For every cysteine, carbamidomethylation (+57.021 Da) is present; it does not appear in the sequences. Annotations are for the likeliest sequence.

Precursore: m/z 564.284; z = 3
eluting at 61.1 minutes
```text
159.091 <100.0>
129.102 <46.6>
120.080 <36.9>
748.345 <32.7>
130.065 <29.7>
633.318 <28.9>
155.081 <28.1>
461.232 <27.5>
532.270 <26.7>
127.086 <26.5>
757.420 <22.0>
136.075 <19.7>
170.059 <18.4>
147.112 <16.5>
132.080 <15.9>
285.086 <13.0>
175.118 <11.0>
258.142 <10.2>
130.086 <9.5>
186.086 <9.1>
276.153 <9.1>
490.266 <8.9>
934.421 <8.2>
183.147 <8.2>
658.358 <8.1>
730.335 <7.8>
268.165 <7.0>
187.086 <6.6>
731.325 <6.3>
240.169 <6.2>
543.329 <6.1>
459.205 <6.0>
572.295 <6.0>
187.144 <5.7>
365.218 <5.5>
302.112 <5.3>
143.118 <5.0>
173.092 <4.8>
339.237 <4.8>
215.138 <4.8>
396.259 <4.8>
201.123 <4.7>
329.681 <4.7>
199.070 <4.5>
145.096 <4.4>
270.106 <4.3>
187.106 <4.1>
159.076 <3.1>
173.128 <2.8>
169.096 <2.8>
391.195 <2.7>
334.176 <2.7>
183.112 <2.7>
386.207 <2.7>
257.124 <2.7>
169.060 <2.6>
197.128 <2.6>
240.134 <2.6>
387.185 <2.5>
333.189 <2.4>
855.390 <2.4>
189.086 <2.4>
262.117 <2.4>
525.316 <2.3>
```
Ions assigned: 147.112 y1 +K, 276.153 y2 +E, 461.232 y4 +GQ, 532.270 y5 +A, 633.318 y6 +T, 748.345 y7 +D, 934.421 y8 +W, 155.081 b2 +GP, 268.165 b3 +I, 396.259 b4 +K, 543.329 b5 +F, 658.358 b6 +N(deam), 329.681 b6 2+, 757.420 b7 +V, 129.102 y1-H2O, 130.086 y1-NH3, 258.142 y2-H2O, 386.207 y3-H2O, 387.185 y3-NH3, 730.335 y7-H2O, 731.325 y7-NH3, 459.205 y8-NH3 2+, 525.316 b5-H2O, 127.086 a2, 240.169 a3, 145.096 int TA-CO, 173.092 int TA, 186.086 int GQ, 257.124 int AGQ, 302.112 int WD, 339.237 int PIK, 391.195 int KFN(deam), 490.266 int KFN(deam)V, 120.080 imm. F, 159.091 imm. W
Top candidate: GPIKFN(deam)VWDTAGQEK
Estimated probability: 0.99
Modified residues: deamidation on N6; Share of listed intensity explained: 73%; Bonds covered: 12 of 14; Stretches of unproven order: G1-P2, G12-Q13

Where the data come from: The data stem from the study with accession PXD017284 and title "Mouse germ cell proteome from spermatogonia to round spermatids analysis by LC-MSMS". This one is from Mus musculus. The enzyme used for digestion was trypsin. Instrument used: Q Exactive HF. Fragmentation used: HCD.